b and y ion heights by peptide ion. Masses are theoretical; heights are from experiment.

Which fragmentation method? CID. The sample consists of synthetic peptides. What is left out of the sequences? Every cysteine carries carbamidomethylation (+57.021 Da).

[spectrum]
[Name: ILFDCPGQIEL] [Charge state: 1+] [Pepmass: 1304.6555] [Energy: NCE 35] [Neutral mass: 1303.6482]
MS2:
489.271:1 (b4),
502.287:1 (y4),
649.301:3 (b5),
656.361:94 (y6),
803.376:2 (b7),
816.392:25 (y7),
931.434:49 (b8),
1044.518:100 (b9),
1078.487:20 (y9),
1173.561:63 (b10),
1191.571:3 (y10)

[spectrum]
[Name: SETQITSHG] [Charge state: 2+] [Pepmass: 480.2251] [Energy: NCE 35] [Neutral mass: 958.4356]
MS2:
213.098:4 (y2),
217.082:50 (b2),
300.130:31 (y3),
318.130:15 (b3),
372.188:46 (y7^2),
401.178:69 (y4),
442.709:38 (b8^2),
446.188:12 (b4),
514.262:46 (y5),
559.272:50 (b5),
642.321:31 (y6),
660.320:12 (b6),
743.368:100 (y7)

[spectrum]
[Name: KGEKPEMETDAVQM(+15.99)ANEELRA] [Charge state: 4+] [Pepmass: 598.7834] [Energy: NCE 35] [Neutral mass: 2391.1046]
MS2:
246.156:15 (y2),
359.240:18 (y3),
366.188:6 (y6^2),
382.510:3 (b10^3),
401.706:6 (y7^2),
439.211:24 (b12^3),
443.261:6 (b4),
465.223:3 (b8^2),
475.224:21 (y8^2),
481.898:26 (b13^3),
488.283:26 (y4),
515.747:6 (b9^2),
530.909:88 (b14^3),
539.253:41 (y9^2),
540.314:21 (b5),
554.589:62 (b15^3),
573.261:29 (b10^2),
608.779:62 (b11^2),
617.325:29 (y5),
624.306:3 (y11^2),
635.617:53 (b17^3),
658.314:100 (b12^2),
669.357:6 (b6),
678.631:24 (b18^3),
681.820:6 (y12^2),
716.326:32 (b19^3),
722.343:74 (b13^2),
731.368:56 (y6),
732.343:24 (y13^2),
736.337:6 (y19^3),
755.344:15 (y20^3),
768.360:50 (b20^3),
795.861:44 (b14^2),
796.865:21 (y14^2),
800.397:6 (b7),
802.405:29 (y7),
831.379:24 (b15^2),
862.385:3 (y15^2),
888.401:6 (b16^2),
949.441:18 (y8),
1017.443:12 (b18^2)

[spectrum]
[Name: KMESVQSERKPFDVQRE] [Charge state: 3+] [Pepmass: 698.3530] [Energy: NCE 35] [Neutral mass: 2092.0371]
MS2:
260.143:2 (b2),
389.185:2 (b3),
445.722:3 (y7^2),
531.289:29 (y4),
538.264:2 (b9^2),
575.286:4 (b5),
587.820:12 (y9^2),
602.311:8 (b10^2),
646.315:2 (y5),
650.838:1 (b11^2),
652.341:2 (y10^2),
724.372:2 (b12^2),
759.887:11 (y12^2),
781.885:21 (b13^2),
793.384:2 (y6),
809.421:7 (y13^2),
852.937:17 (y14^2),
890.437:9 (y7),
895.449:3 (b15^2),
917.458:68 (y15^2),
919.419:5 (b8),
973.499:20 (b16^2),
982.978:100 (y16^2),
1018.532:3 (y8),
1174.633:2 (y9),
1303.675:3 (y10)

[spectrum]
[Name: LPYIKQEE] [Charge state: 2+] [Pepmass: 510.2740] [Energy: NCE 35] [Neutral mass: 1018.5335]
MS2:
211.144:5 (b2),
277.103:4 (y2),
374.207:6 (b3),
405.162:13 (y3),
436.747:11 (b7^2),
453.732:100 (y7^2),
487.292:14 (b4),
533.257:13 (y4),
615.386:2 (b5),
646.341:11 (y5),
743.445:3 (b6),
809.404:21 (y6),
872.488:5 (b7),
906.457:8 (y7)

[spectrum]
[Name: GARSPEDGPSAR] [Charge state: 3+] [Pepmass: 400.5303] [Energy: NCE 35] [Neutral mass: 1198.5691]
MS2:
129.066:5 (b2),
175.119:8 (y1),
215.624:73 (y4^2),
235.130:29 (b5^2),
244.135:45 (y5^2),
246.156:18 (y2),
285.167:22 (b3),
299.651:85 (b6^2),
301.648:33 (y6^2),
333.188:51 (y3),
357.164:84 (b7^2),
366.170:2 (y7^2),
372.199:12 (b4),
385.675:90 (b8^2),
414.696:4 (y8^2),
430.241:100 (y4),
434.201:9 (b9^2),
458.212:2 (y9^2),
469.252:16 (b5),
477.717:5 (b10^2),
487.262:51 (y5),
536.263:18 (y10^2),
598.294:46 (b6),
602.289:62 (y6),
713.321:26 (b7),
731.332:2 (y7),
770.343:19 (b8)

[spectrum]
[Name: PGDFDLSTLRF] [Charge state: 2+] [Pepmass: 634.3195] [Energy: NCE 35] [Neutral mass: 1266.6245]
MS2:
270.108:28 (b3),
322.187:9 (y2),
417.177:18 (b4),
435.271:12 (y3),
499.769:1 (y8^2),
532.204:79 (b5),
536.319:28 (y4),
551.780:100 (b10^2),
557.282:2 (y9^2),
585.793:2 (y10^2),
623.351:69 (y5),
645.288:5 (b6),
732.320:6 (b7),
736.435:98 (y6),
833.368:5 (b8),
851.462:51 (y7),
946.452:3 (b9),
998.531:26 (y8),
1113.557:17 (y9),
1170.579:25 (y10)

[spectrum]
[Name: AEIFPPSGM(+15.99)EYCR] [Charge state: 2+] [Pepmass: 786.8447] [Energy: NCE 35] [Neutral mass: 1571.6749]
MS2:
314.171:7 (b3),
416.160:2 (y6^2),
461.239:10 (b4),
508.202:2 (y8^2),
556.729:100 (y9^2),
558.292:5 (b5),
630.263:19 (y10^2),
686.805:5 (y11^2),
742.377:3 (b7),
751.326:6 (y12^2),
831.312:1 (y6),
1015.397:7 (y8),
1112.450:60 (y9),
1259.518:4 (y10)

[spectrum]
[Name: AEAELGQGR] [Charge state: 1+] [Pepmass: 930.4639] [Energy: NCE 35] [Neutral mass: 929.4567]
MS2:
360.199:3 (y3),
417.220:3 (y4),
514.251:2 (b5),
530.305:67 (y5),
571.272:4 (b6),
659.347:3 (y6),
699.331:2 (b7),
730.384:100 (y7),
756.352:1 (b8),
859.427:4 (y8)

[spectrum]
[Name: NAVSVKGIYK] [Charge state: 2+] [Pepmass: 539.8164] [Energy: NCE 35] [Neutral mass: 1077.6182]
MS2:
186.087:11 (b2),
285.156:26 (b3),
310.176:9 (y2),
354.226:10 (y6^2),
372.188:3 (b4),
397.742:7 (y7^2),
423.260:1 (y3),
447.276:75 (y8^2),
471.256:1 (b5),
480.282:20 (y4),
482.795:23 (y9^2),
608.377:14 (y5),
656.373:2 (b7),
707.445:13 (y6),
769.457:9 (b8),
794.477:100 (y7),
893.545:33 (y8),
932.520:9 (b9)

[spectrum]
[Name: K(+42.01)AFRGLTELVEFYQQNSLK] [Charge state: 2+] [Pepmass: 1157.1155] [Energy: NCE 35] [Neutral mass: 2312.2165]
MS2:
347.229:5 (y3),
389.218:2 (b3),
461.272:8 (y4),
529.803:2 (b9^2),
545.319:6 (b4),
578.785:2 (y9^2),
589.330:15 (y5),
602.341:2 (b5),
628.320:3 (y10^2),
643.859:3 (b11^2),
684.862:2 (y11^2),
715.425:12 (b6),
717.389:14 (y6),
749.383:2 (y12^2),
798.925:5 (b13^2),
799.907:3 (y13^2),
816.473:11 (b7),
856.449:5 (y14^2),
862.954:10 (b14^2),
880.452:37 (y7),
884.959:2 (y15^2),
926.983:10 (b15^2),
945.515:64 (b8),
963.010:11 (y16^2),
984.005:5 (b16^2),
1027.521:58 (y8),
1036.544:7 (y17^2),
1058.599:73 (b9),
1072.063:6 (y18^2),
1084.063:7 (b18^2),
1255.632:24 (y10),
1286.710:100 (b11),
1368.716:18 (y11),
1433.779:58 (b12),
1497.758:7 (y12),
1596.842:57 (b13),
1598.806:17 (y13),
1711.890:2 (y14),
1724.901:39 (b14),
1768.912:5 (y15),
1852.959:19 (b15),
1967.002:6 (b16)

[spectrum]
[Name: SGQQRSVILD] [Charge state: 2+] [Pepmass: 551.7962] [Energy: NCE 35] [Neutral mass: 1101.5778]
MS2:
247.129:24 (y2),
360.213:8 (y3),
372.193:3 (b7^2),
401.178:1 (b4),
415.740:2 (y7^2),
428.735:27 (b8^2),
459.281:2 (y4),
479.769:3 (y8^2),
485.277:100 (b9^2),
557.279:3 (b5),
644.311:2 (b6),
702.414:2 (y6),
743.379:26 (b7),
830.473:2 (y7),
856.464:71 (b8)

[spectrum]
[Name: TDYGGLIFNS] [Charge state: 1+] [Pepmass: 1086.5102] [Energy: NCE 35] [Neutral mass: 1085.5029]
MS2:
367.161:3 (y3),
380.145:3 (b3),
480.245:6 (y4),
494.188:1 (b5),
593.329:2 (y5),
607.272:25 (b6),
650.351:2 (y6),
707.372:7 (y7),
720.356:100 (b7),
867.425:72 (b8),
870.436:25 (y8),
981.468:45 (b9)

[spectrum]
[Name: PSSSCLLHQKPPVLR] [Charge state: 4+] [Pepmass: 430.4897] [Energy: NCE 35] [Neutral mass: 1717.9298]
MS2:
175.119:8 (y1),
185.092:11 (b2),
242.666:9 (y4^2),
272.124:2 (b3),
288.203:7 (y2),
291.192:68 (y5^2),
325.535:16 (y8^3),
355.240:5 (y6^2),
359.156:4 (b4),
363.229:5 (y9^3),
380.194:4 (b10^3),
387.271:12 (y3),
400.924:3 (y10^3),
412.545:64 (b11^3),
419.269:8 (y7^2),
441.711:3 (b8^2),
444.896:3 (b12^3),
454.268:7 (y11^3),
477.919:12 (b13^3),
483.278:18 (y12^3),
484.324:44 (y4),
487.798:39 (y8^2),
505.740:10 (b9^2),
512.289:75 (y13^3),
515.613:5 (b14^3),
519.187:14 (b5),
541.300:100 (y14^3),
544.340:47 (y9^2),
569.787:32 (b10^2),
581.377:40 (y5),
600.882:18 (y10^2),
618.314:4 (b11^2),
632.271:16 (b6),
680.898:15 (y11^2),
709.472:5 (y6),
724.414:24 (y12^2),
745.355:3 (b7),
767.930:2 (y13^2),
837.531:2 (y7),
882.414:2 (b8),
1010.472:2 (b9)